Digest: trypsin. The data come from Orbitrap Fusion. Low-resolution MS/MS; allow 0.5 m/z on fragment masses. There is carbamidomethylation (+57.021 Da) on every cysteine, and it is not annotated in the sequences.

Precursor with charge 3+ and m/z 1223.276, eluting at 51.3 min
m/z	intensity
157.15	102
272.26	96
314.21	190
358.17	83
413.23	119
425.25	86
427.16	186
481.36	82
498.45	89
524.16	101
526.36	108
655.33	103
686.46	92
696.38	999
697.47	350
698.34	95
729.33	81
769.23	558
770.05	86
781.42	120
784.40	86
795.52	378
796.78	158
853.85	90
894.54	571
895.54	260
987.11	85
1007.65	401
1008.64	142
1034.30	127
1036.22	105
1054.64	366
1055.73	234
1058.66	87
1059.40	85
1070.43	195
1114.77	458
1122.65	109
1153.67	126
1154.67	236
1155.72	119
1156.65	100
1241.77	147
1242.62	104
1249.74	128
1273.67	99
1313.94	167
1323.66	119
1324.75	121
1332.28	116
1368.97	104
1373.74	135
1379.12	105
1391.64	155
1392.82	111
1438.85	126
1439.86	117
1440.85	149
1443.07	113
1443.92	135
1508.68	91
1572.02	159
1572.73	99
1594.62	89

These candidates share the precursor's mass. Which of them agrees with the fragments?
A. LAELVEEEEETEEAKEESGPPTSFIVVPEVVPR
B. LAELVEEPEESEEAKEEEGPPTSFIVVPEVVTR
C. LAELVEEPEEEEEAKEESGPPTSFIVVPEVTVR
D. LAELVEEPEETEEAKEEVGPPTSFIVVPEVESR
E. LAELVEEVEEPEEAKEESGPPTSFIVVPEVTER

Option: A; peptide: LAELVEEEEETEEAKEESGPPTSFIVVPEVVPR. A count of matched b and y ions gives 19 for A, 10 for B, 9 for C, 8 for D and 10 for E.

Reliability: very strong
Ion assignments:
y6 696.38
y8 894.54
y14^2+ 769.23
b20^2+ 1114.77
y9 1007.65
y7 795.52
y6 iso1 697.47
y8 iso1 895.54
y10 1154.67
b3 314.21
b4 427.16
y24^2+ 1313.94
y28^2+ 1572.02
y11 1241.77
y9 iso1 1008.64
y19^2+ 1034.30
y12-H2O 1324.75
y10 iso1 1155.72
y13 1439.86
y26^2+ 1443.07
b5 526.36
b25-NH3^2+ or b25-H2O^2+ 1379.12
y11 iso1 1242.62
b6 655.33
a2 or y1-H2O 157.15
y2 272.26
b7 784.40